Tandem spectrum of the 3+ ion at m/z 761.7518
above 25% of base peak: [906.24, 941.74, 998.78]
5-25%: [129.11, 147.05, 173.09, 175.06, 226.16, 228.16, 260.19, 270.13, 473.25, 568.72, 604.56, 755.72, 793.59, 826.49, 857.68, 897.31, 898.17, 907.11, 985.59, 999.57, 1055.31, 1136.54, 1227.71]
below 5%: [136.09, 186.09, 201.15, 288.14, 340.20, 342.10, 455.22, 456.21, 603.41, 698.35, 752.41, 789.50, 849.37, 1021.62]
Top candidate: SSINAPQNMLNKPVSVTLELK
Match probability: 99%
PTMs: none; Chemical formula: C99H171N27O32S; Precursor mass error: +1.4 ppm; Intensity explained: 71%; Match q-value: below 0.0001; From protein: ALMS1, centrosome and basal body associated (Alms1, A0A1D5RMI8); Organism: Mus musculus; Observed mass: 2282.234 Da; Order not shown by the fragments: N8-L10, N11-K12, P13-V14, S15-V16, T17-K21
Assignments:
129.11: y1-H2O
147.05: y1 or a2
175.06: b2
270.13: b3-H2O
288.14: b3
455.22: b5-H2O
456.21: b5-NH3
473.25: b5
603.41: y5
604.56: y16+++
755.72: parent-H2O+++
789.50: y7
793.59: y14++
857.68: y15++
897.31: y16-H2O++ or y16-NH3++
906.24: y16++
941.74: y17++
985.59: y9
998.78: y18++
1055.31: y19++
1227.71: y11

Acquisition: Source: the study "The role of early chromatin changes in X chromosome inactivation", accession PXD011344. Material from Mus musculus was analysed. The sample: strain: TX1072 female embryonic stem cell line or derived clone; material: embryonic stem cell nuclear extract; extract: anti-FLAG immunoprecipitation, on-bead digest. Proteolysis was carried out with trypsin. Spectra from Orbitrap Fusion, fragmentation method HCD. Low-resolution MS/MS; allow 0.5 m/z on fragment masses.